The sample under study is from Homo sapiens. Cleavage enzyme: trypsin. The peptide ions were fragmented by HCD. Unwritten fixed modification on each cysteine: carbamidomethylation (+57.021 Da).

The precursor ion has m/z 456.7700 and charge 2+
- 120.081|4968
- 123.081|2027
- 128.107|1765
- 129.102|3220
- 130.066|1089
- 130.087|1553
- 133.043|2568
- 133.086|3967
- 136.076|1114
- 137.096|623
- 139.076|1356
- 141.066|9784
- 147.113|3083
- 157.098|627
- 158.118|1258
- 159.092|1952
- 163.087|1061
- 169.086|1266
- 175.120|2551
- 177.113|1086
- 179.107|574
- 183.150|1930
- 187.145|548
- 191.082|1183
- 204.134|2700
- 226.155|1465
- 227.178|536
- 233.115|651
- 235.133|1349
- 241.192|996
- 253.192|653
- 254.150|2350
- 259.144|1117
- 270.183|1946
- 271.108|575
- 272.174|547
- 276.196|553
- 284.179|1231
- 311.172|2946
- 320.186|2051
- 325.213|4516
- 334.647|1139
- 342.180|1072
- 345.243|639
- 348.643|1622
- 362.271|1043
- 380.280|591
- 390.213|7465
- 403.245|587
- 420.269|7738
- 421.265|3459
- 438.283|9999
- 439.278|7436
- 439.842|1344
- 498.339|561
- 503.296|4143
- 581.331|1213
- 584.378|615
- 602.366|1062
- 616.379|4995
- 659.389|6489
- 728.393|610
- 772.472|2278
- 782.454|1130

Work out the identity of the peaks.
m/z 147.113: y1 +K
m/z 204.134: y2 +G
m/z 390.213: y3 +W
m/z 503.296: y4 +I
m/z 602.366: y5 +V
m/z 659.389: y6 +G
m/z 772.472: y7 +L
m/z 141.066: b1 +[Carbamyl]-P
m/z 254.150: b2 +L
m/z 311.172: b3 +G
m/z 129.102: y1-H2O
m/z 130.087: y1-NH3
m/z 226.155: a2
m/z 270.183: int. LGV
m/z 159.092: imm(W)

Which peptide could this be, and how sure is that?
  [Carbamyl]-PLGVIWGK, probability 0.99

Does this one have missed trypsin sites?
None present.